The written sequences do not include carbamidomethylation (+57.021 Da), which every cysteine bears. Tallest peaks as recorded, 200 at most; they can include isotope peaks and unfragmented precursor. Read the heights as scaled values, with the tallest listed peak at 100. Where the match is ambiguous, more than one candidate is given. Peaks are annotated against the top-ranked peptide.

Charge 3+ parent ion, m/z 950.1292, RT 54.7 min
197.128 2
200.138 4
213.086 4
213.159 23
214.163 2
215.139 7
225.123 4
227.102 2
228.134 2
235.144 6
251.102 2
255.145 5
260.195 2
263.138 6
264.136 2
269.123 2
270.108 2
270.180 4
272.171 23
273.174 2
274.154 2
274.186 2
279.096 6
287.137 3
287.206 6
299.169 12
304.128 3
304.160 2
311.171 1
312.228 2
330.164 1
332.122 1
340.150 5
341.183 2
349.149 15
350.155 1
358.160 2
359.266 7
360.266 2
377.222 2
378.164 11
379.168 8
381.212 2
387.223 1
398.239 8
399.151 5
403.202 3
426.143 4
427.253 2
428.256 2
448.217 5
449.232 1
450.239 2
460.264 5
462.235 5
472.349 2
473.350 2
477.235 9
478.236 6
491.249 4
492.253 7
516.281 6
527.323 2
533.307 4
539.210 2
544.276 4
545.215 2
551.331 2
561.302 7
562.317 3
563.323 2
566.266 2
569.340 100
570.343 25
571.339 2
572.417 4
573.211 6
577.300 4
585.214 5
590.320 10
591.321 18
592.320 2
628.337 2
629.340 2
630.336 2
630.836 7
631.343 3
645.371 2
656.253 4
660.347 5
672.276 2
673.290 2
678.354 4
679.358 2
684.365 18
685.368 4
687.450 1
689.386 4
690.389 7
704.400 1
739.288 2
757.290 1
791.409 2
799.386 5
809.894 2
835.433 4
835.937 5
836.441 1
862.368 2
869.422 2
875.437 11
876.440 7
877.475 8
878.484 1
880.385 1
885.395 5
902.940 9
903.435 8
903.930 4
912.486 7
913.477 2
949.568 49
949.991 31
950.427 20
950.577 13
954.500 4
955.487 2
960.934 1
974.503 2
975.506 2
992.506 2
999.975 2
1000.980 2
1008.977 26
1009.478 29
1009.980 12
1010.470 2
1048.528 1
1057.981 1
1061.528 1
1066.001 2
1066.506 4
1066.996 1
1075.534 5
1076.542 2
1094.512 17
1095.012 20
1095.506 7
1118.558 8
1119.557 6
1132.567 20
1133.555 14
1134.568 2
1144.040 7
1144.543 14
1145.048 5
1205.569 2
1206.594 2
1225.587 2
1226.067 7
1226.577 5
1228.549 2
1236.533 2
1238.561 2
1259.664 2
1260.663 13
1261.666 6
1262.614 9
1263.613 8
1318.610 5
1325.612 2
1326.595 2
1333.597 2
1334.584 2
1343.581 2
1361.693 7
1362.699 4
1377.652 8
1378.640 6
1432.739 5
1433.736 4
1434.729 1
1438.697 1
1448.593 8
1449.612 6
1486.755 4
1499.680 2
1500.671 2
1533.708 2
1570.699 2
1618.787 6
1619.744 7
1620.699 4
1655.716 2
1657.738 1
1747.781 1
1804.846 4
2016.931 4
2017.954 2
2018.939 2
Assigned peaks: 272.171 (y(2)); 569.340 (y(5)); 684.365 (y(6)); 799.386 (y(7)); 912.486 (y(8)); 1075.534 (y(9)); 1132.567 (y(10)); 1260.663 (y(11)); 630.836 (y(11)++); 1361.693 (y(12)); 1432.739 (y(13)); 1618.787 (y(15)); 809.894 (y(15)++); 1804.846 (y(17)); 902.940 (y(17)++); 2016.931 (y(19)); 1008.977 (y(19)++); 1066.001 (y(20)++); 1094.512 (y(21)++); 1144.040 (y(22)++); 1225.587 (y(23)++); 213.159 (b(2)); 270.180 (b(3)); 398.239 (b(4)); 561.302 (b(5)); 255.145 (y(2)-NH3); 228.134 (y(4)-NH3++); 551.331 (y(5)-H2O); 999.975 (y(19)-H2O++); 381.212 (b(4)-NH3); 544.276 (b(5)-NH3); 1570.699 (b(16)-NH3); 533.307 (a(5)); 197.128 (internal-VP); 213.086 (internal-PD); 235.144 (internal-YV-CO); 263.138 (internal-YV); 269.123 (internal-GNP); 270.108 (internal-PDG); 299.169 (internal-LGQ); 349.149 (internal-GQY); 399.151 (internal-PDGE); 448.217 (internal-GQYV); 462.235 (internal-LGQY); 585.214 (internal-PDGEGE); 214.163 (b(2) isotope); 273.174 (y(2) isotope); 350.155 (internal-GQY isotope); 570.343 (y(5) isotope); 631.343 (y(11)++ isotope); 685.368 (y(6) isotope); 903.435 (y(17)++ isotope); 903.930 (y(17)++ 2nd isotope); 1009.478 (y(19)++ isotope); 1009.980 (y(19)++ 2nd isotope); 1066.506 (y(20)++ isotope); 1076.542 (y(9) isotope); 1095.012 (y(21)++ isotope); 1095.506 (y(21)++ 2nd isotope); 1144.543 (y(22)++ isotope); 1145.048 (y(22)++ 2nd isotope); 1261.666 (y(11) isotope); 1362.699 (y(12) isotope); 1433.736 (y(13) isotope); 1434.729 (y(13) 2nd isotope)
Likeliest peptide: VLGQYVGNPDGEGEATKGYLDDPTVPR at M+1 (0.85)
Modified residues: none | Share of listed intensity explained: 50% | Protein match: Glucose-6-phosphate 1-dehydrogenase (G6PD, P11413) | Location: 304-330 | Species: Homo sapiens | Neutral mass: 2847.366 Da (M+1 peak)

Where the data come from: Source organism: Homo sapiens. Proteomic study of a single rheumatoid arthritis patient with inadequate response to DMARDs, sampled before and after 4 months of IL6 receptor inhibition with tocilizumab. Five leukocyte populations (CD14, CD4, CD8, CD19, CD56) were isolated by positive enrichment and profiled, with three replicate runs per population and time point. Experimental condition: clinical group: rheumatoid arthritis; material: CD14+ monocytes; treatment: tocilizumab; time: 4 months; method: LC-MS/MS Q Exactive. Dissociation method: HCD.